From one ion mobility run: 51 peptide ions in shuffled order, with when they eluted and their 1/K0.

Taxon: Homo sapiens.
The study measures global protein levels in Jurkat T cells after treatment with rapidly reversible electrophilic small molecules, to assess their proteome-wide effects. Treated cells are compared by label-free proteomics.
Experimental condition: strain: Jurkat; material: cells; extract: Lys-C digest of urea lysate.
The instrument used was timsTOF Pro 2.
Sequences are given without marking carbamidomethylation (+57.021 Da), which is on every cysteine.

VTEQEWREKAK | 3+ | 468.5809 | 16.3 min | 0.708
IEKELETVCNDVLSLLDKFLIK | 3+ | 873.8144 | 56.7 min | 1.048
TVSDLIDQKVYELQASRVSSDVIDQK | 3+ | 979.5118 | 38.4 min | 1.141
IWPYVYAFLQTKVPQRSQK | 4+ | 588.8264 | 41.3 min | 0.827
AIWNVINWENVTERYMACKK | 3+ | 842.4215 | 42.9 min | 1.024
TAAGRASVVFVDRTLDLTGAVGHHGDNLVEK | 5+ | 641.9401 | 34.5 min | 0.879
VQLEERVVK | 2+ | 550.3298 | 21.0 min | 0.873
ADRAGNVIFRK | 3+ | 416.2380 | 18.9 min | 0.720
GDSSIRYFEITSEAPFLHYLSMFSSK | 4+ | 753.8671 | 50.9 min | 0.954
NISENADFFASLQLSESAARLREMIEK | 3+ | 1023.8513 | 47.1 min | 1.192
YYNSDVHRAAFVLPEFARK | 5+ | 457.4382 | 31.5 min | 0.760
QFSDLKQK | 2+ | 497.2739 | 16.6 min | 0.822
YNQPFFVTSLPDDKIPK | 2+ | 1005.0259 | 37.6 min | 1.146
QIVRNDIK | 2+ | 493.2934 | 16.1 min | 0.816
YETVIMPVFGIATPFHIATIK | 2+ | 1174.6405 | 49.5 min | 1.261
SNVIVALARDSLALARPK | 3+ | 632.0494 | 41.3 min | 0.899
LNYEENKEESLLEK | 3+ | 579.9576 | 26.1 min | 0.803
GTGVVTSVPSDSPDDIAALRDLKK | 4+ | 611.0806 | 32.2 min | 0.816
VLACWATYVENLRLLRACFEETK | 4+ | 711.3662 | 46.5 min | 0.907
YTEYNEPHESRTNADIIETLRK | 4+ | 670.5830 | 26.4 min | 0.890
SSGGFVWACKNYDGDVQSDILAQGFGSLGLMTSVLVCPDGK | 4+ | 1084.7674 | 54.8 min | 1.243
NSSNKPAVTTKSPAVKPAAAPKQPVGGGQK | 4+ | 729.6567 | 17.0 min | 0.959
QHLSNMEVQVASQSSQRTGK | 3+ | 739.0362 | 21.1 min | 0.948
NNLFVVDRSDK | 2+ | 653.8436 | 26.0 min | 0.940
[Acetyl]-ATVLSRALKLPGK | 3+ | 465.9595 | 37.6 min | 0.778
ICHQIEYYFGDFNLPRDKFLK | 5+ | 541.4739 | 38.4 min | 0.805
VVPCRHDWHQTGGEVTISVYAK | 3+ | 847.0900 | 26.2 min | 0.961
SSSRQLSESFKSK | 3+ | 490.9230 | 16.4 min | 0.758
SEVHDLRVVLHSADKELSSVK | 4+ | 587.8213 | 31.6 min | 0.829
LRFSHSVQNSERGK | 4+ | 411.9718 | 15.0 min | 0.716
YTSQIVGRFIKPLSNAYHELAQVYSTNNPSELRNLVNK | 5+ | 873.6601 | 45.4 min | 1.032
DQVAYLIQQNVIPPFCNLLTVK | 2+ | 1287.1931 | 52.8 min | 1.265
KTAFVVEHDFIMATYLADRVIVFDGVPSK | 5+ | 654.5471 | 47.9 min | 0.873
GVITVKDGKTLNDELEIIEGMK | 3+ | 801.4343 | 39.1 min | 0.998
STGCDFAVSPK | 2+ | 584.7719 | 23.3 min | 0.889
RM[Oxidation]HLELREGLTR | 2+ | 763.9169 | 36.6 min | 1.008
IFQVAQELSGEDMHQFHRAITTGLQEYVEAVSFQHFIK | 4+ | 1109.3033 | 48.8 min | 1.199
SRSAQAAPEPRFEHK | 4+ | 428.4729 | 15.4 min | 0.755
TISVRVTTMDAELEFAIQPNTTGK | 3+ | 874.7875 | 40.3 min | 1.067
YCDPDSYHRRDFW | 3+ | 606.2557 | 27.1 min | 0.783
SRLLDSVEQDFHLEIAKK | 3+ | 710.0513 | 37.1 min | 0.938
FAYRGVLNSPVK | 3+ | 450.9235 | 28.0 min | 0.759
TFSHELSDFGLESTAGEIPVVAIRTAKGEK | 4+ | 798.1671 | 39.5 min | 1.000
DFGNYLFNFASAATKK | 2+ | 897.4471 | 44.5 min | 1.133
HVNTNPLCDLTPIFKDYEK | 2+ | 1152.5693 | 39.3 min | 1.222
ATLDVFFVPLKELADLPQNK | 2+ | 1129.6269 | 51.1 min | 1.267
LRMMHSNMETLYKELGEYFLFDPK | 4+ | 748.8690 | 46.1 min | 0.972
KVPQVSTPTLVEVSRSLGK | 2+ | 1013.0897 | 32.5 min | 1.229
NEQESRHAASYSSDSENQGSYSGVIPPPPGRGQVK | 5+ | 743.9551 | 23.9 min | 0.973
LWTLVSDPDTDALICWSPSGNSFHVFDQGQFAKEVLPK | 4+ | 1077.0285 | 49.0 min | 1.190
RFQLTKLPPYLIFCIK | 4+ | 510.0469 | 43.3 min | 0.788